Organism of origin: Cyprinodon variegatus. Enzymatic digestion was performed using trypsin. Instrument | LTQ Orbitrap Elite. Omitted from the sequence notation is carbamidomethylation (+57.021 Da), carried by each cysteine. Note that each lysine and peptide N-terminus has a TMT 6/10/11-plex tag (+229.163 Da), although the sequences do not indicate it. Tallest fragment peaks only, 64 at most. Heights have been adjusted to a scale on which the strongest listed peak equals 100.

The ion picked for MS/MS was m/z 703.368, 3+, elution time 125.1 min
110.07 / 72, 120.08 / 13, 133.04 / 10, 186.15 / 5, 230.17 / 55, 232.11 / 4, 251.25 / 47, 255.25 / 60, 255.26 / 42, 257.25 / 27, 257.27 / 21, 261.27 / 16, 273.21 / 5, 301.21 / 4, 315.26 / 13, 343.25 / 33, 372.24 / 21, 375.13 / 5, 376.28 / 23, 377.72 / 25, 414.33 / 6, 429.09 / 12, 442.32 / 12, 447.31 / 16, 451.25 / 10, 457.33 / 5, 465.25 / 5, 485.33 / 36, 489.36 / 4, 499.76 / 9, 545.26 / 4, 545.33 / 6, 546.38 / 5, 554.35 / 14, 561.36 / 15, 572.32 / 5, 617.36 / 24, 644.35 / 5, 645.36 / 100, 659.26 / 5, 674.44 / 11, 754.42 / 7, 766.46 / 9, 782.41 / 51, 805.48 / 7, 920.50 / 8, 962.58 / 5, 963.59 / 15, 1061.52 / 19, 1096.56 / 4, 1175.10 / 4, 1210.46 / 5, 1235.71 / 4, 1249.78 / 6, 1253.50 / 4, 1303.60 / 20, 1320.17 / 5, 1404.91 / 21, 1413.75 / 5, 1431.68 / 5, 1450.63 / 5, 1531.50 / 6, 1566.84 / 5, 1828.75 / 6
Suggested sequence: AALCHFCVDMLNAK
Confidence in the match: 99%
Other contenders: none close
Explained intensity: 50%; Protein's organism: Cyprinodon variegatus
Explained peaks:
- 110.07: imm(H)
- 120.08: imm(F)
- 133.04: imm(C(cam))
- 230.17: tag ion
- 273.21: a1+
- 301.21: b1+
- 372.24: b2+
- 375.13: CVD internal
- 376.28: y1+
- 447.31: y2+
- 457.33: a3+
- 465.25: b6++
- 485.33: b3+
- 545.26: b7++
- 561.36: y3+
- 617.36: a4+
- 645.36: b4+
- 674.44: y4+
- 754.42: a5+
- 782.41: b5+
- 805.48: y5+
- 920.50: y6+
- 1303.60: b9+